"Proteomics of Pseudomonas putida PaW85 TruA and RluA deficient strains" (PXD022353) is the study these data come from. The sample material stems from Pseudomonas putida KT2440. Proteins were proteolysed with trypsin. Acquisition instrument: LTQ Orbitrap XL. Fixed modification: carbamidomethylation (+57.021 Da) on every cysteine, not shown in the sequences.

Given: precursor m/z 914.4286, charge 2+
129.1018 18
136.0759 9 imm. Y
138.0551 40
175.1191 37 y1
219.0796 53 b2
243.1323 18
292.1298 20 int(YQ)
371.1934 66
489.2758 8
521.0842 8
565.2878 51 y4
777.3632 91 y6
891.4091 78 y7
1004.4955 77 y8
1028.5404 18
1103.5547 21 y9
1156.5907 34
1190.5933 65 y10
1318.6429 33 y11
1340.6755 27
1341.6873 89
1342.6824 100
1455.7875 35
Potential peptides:
* AM[Oxidation]YQQSVINPDGFWR (0.99)
Chemical formula: C82H118N22O24S | Monoisotopic mass: 1826.8410 Da | Bonds covered: 9 of 14 | Source protein: Acetyl-coenzyme A synthetase 1 (acsA1, Q88EH6) | Neutral mass: 1826.843 Da | Order not shown by the fragments: A1-M2, Y3-Q4, P10-D11, G12-W14